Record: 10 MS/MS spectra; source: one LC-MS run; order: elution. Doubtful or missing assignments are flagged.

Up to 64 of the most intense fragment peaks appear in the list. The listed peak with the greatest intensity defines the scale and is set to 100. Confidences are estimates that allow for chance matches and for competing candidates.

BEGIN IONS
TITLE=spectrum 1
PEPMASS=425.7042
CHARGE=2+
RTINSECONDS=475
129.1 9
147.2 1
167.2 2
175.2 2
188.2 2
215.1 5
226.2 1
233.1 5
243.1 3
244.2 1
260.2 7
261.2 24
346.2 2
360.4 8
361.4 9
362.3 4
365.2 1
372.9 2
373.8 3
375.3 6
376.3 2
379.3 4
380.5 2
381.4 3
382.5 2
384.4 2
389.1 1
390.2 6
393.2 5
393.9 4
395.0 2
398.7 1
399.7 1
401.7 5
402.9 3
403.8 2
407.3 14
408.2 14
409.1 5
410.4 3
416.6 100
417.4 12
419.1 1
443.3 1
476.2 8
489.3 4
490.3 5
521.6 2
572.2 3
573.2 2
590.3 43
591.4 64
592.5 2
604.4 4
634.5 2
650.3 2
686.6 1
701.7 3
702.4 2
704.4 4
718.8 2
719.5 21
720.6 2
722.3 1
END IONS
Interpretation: METVENK
Est. probability: 85%
Elemental formula: C34H59N9O14S
Backbone bonds with an ion: 5 of 6
Assigned peaks: y3 (390.2), y4 (489.3), y5 (590.3), y6 (719.5), y6^2 (360.4), b6 (704.4), y1-H2O (129.1), a2 (233.1), y2 or b2 (261.2), precursor-H2O^2 (416.6), y6 M+1 (720.6)

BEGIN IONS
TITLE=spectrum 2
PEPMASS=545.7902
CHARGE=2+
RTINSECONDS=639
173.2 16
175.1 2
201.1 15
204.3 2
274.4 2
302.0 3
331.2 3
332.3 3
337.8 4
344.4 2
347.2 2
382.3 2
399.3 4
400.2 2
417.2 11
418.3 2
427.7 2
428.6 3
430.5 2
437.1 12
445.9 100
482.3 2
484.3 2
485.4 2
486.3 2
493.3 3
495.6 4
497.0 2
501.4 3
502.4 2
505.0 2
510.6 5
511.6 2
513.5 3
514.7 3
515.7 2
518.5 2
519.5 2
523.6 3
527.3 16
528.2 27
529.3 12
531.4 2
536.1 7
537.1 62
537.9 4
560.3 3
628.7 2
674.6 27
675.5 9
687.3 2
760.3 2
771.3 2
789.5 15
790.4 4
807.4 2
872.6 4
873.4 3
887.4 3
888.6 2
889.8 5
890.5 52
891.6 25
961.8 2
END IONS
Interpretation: TVTN[Deamidated]NDLKGK
Est. probability: 98%
Elemental formula: C45H79N13O18
Backbone bonds with an ion: 6 of 9
Assigned peaks: y2 (204.3), y3 (332.3), y5 (560.3), y6 (674.6), y6^2 (337.8), y7 (789.5), y8 (890.5), y8^2 (445.9), b2 (201.1), b3 (302.0), b4 (417.2), b8 (887.4), y8-H2O (872.6), b4-H2O (399.3), a2 (173.2), precursor-H2O^2 (537.1), b4 M+1 (418.3), y6 M+1 (675.5), y7 M+1 (790.4), y8 M+1 (891.6)

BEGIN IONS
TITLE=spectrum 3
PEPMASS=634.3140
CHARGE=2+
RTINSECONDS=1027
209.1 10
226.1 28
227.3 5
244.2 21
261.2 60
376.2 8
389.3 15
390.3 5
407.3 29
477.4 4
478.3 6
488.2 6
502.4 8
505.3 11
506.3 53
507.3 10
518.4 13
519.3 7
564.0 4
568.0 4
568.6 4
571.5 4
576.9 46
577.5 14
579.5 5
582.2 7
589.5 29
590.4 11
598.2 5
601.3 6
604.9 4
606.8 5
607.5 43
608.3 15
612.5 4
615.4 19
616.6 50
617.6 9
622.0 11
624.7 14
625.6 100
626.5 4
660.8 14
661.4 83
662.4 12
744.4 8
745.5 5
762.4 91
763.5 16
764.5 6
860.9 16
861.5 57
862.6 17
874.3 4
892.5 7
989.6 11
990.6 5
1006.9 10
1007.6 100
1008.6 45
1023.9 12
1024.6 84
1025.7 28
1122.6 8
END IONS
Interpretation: DKYVTPSTN[Deamidated]NK
Est. probability: 99%
Elemental formula: C54H86N14O21
Backbone bonds with an ion: 8 of 10
Assigned peaks: y2 (261.2), y3 (376.2), y4 (477.4), y6 (661.4), y7 (762.4), y8 (861.5), y9 (1024.6), y10^2 (576.9), b2 (244.2), b3 (407.3), b4 (506.3), b5 (607.5), b8 (892.5), b9 (1007.6), y7-H2O (744.4), y10-H2O^2 (568.0), b2-H2O (226.1), b3-H2O (389.3), b5-H2O (589.5), b9-H2O (989.6), a4 (478.3), a5 (579.5), precursor-H2O^2 (625.6), b4 M+1 (507.3), b5-H2O M+1 (590.4), b5 M+1 (608.3), y6 M+1 (662.4), y7 M+1 (763.5), y8 M+1 (862.6), b9 M+1 (1008.6), y9 M+1 (1025.7)

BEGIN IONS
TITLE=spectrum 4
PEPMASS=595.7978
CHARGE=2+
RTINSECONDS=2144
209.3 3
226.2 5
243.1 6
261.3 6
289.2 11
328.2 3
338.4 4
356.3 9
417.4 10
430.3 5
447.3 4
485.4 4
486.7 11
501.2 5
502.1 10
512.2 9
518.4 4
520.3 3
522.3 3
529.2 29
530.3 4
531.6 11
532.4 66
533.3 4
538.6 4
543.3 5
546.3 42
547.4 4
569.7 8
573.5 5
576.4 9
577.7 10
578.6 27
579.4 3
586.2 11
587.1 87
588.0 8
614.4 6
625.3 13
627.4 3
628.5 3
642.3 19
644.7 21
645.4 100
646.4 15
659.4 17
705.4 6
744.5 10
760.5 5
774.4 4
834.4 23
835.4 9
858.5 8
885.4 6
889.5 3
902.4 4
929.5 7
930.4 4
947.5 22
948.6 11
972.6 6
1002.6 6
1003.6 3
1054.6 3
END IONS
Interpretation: FANNVLN[Deamidated]QNR
Est. probability: 95%
Elemental formula: C50H79N17O17
Backbone bonds with an ion: 7 of 9
Assigned peaks: y2 (289.2), y3 (417.4), y4 (532.4), y5 (645.4), y6 (744.5), y7 (858.5), y8 (972.6), b4 (447.3), b5 (546.3), b6 (659.4), b7 (774.4), y5-H2O (627.4), b4-NH3 (430.3), a5 (518.4), precursor-H2O^2 (587.1), y4 M+1 (533.3), b5 M+1 (547.4), y5 M+1 (646.4)

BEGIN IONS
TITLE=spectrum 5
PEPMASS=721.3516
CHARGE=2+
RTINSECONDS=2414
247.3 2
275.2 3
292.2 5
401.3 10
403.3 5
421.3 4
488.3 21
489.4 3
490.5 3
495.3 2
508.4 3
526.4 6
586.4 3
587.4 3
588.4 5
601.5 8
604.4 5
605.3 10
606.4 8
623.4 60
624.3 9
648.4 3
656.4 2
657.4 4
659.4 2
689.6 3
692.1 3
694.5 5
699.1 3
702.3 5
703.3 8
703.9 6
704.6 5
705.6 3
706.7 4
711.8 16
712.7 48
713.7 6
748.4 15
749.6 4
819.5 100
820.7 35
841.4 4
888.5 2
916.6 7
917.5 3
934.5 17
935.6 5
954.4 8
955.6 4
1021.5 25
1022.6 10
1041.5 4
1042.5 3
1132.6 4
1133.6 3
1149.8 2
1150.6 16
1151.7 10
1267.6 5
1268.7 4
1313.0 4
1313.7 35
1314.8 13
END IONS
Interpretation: KYESN[Deamidated]AFLSPER
Est. probability: 99%
Elemental formula: C64H96N16O22
Backbone bonds with an ion: 10 of 11
Assigned peaks: y3 (401.3), y4 (488.3), y5 (601.5), y6 (748.4), y7 (819.5), y8 (934.5), y9 (1021.5), y10 (1150.6), y11 (1313.7), y11^2 (657.4), b2 (292.2), b3 (421.3), b4 (508.4), b5 (623.4), b6 (694.5), b7 (841.4), b8 (954.4), b9 (1041.5), b11 (1267.6), y8-H2O (916.6), y10-H2O (1132.6), b2-NH3 (275.2), b3-H2O (403.3), b5-H2O (605.3), precursor-H2O^2 (712.7), y4 M+1 (489.4), b5 M+1 (624.3), y6 M+1 (749.6), y7 M+1 (820.7), y8 M+1 (935.6), b8 M+1 (955.6), y9 M+1 (1022.6), b9 M+1 (1042.5), y10 M+1 (1151.7), b11 M+1 (1268.7), y11 M+1 (1314.8)

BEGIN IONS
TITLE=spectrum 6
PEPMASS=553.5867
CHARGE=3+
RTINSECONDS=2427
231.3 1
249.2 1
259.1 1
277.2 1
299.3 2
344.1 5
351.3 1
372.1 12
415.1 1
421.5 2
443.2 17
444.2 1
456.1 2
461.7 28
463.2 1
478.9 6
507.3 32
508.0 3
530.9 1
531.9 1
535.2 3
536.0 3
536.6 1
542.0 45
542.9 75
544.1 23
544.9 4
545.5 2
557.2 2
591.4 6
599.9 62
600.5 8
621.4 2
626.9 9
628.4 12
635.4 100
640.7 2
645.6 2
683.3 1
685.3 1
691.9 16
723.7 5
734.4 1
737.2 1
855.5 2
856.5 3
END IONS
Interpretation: EFIANAGN[Deamidated]AEHMPEK
Est. probability: 85%
Elemental formula: C71H107N19O25S
Backbone bonds with an ion: 6 of 14
Assigned peaks: y8^2 (478.9), y9^2 (507.3), y10^2 (542.9), y11^2 (599.9), y12^2 (635.4), y13^2 (691.9), y13^3 (461.7), b3-H2O (372.1), b4-H2O (443.2), b5-H2O (557.2), b6-H2O (628.4), b4-H2O M+1 (444.2)

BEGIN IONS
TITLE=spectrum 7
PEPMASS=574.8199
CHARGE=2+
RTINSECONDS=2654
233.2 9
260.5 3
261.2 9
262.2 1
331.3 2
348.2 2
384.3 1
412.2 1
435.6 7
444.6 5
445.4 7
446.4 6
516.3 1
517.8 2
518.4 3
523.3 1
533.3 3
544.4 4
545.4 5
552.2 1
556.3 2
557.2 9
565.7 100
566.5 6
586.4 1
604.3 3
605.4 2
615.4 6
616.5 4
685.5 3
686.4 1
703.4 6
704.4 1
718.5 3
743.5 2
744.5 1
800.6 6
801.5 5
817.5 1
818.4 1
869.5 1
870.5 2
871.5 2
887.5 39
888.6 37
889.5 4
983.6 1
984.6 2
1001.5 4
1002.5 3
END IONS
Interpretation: LFSGQAVN[Deamidated]ALK
Est. probability: 98%
Elemental formula: C52H85N13O16
Backbone bonds with an ion: 9 of 10
Assigned peaks: y3 (331.3), y5 (545.4), y9 (888.6), y10^2 (518.4), b2 (261.2), b3 (348.2), b5 (533.3), b6 (604.3), b7 (703.4), b9 (889.5), b10 (1002.5), y9-H2O (870.5), b6-H2O (586.4), b7-H2O (685.5), b8-H2O (800.6), b10-H2O (984.6), a2 (233.2), precursor-H2O^2 (565.7), b7 M+1 (704.4)

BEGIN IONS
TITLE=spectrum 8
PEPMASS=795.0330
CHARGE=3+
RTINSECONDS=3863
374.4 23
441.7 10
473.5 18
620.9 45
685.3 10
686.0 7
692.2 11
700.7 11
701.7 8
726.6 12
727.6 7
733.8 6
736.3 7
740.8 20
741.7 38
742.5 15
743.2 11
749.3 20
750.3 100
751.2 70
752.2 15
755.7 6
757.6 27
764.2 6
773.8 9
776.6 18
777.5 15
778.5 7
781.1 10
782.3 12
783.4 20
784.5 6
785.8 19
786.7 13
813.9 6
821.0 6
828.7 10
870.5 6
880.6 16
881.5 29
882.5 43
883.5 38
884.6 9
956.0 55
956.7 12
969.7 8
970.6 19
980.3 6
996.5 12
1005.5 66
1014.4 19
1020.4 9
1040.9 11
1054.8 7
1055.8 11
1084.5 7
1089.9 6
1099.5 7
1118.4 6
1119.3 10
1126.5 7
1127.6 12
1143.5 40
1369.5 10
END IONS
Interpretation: AGNDNGN[Deamidated]VGDVEPEWAGNLVAQR
Est. probability: 55%
Competing matches: AGNDN[Deamidated]GNVGDVEPEWAGNLVAQR (30%); AGN[Deamidated]DNGNVGDVEPEWAGNLVAQR (5%)
The peaks do not settle the modification site.
Assigned peaks, assuming the first: y3 (374.4), y4 (473.5), y6 (700.7), y7 (757.6), y8 (828.7), y15^2 (821.0), y16^2 (870.5), y18^2 (956.7), b8 (743.2), b14 (1369.5), b16^2 (813.9), b19^2 (956.0), b20^2 (1005.5), b21^2 (1040.9), b9-H2O (782.3), y11^2 or b13^2 (620.9), y12^2 or b14^2 (685.3), b9-NH3 or y14-H2O^2 (783.4), b11 or y9 (1014.4), y10 or b12 (1143.5)

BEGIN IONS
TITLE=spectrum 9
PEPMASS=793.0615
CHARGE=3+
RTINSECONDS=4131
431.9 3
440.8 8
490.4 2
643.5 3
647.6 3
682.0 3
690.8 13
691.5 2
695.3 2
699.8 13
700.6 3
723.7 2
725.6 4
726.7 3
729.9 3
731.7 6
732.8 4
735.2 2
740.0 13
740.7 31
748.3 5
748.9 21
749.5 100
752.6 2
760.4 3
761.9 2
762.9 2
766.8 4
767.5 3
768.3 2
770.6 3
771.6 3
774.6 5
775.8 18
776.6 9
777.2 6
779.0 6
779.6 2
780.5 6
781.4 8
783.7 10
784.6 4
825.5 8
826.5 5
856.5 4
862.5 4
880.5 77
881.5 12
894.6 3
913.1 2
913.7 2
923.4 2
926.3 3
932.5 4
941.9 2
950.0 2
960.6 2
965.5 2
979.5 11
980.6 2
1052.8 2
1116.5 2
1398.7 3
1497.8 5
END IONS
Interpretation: HLQTYVNNLN[Deamidated]SLVPGTEYEGK
Est. probability: 40%
Competing matches: HLQTYVNN[Deamidated]LNSLVPGTEYEGK (35%); HLQTYVN[Deamidated]NLNSLVPGTEYEGK (5%)
The peaks do not settle the modification site.
Assigned peaks, assuming the first: y8 (880.5), y9 (979.5), b7 (856.5), b12 (1398.7), b12^2 (699.8), b13 (1497.8), b13^2 (749.5), y8-H2O (862.5), b12-H2O^2 (690.8), b13-H2O^2 (740.7), y8 M+1 (881.5), y9 M+1 (980.6)

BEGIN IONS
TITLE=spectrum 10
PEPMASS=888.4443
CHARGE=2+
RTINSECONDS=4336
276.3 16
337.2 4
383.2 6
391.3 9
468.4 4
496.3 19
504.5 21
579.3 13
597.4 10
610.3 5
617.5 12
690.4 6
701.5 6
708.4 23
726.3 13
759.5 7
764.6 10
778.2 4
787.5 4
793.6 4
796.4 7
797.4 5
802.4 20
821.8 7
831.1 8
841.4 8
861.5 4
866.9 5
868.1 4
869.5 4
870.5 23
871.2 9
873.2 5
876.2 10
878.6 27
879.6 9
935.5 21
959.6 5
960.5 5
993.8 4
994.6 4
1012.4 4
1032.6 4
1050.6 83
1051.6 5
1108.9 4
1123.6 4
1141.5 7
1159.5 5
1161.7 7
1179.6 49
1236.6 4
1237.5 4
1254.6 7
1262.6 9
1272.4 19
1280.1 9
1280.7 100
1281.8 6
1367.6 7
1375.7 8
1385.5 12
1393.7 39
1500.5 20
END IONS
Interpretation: DGPILTEN[Deamidated]GNFILDTR
Est. probability: 99%
Elemental formula: C77H122N20O28
Backbone bonds with an ion: 13 of 15
Assigned peaks: y2 (276.3), y3 (391.3), y4 (504.5), y5 (617.5), y6 (764.6), y7 (878.6), y8 (935.5), y9 (1050.6), y10 (1179.6), y11 (1280.7), y12 (1393.7), y14^2 (802.4), y15^2 (831.1), b4 (383.2), b5 (496.3), b6 (597.4), b7 (726.3), b8 (841.4), b10 (1012.4), b11 (1159.5), b12 (1272.4), b13 (1385.5), y7-NH3 (861.5), y9-H2O (1032.6), y10-H2O (1161.7), y11-H2O (1262.6), y12-H2O (1375.7), b6-H2O (579.3), b7-H2O (708.4), b11-H2O (1141.5), b12-H2O (1254.6), a9 (870.5), y9 M+1 (1051.6), y11 M+1 (1281.8)

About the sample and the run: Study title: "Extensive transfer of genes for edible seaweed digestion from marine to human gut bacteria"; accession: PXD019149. In terms of species, the sample is from Bacteroides thetaiotaomicron. Bacteroides thetaiotaomicron strain 3731 was grown on seaweed-derived carrageenan or galactose as the sole carbon source, in triplicate. Soluble, secreted and membrane proteomes were enriched and analysed by LC-MS/MS to find proteins used in seaweed polysaccharide degradation. The protein sample was treated with trypsin for digestion. Acquired on LTQ Orbitrap Classic with CID. Fragment m/z values are accurate only to about 0.5.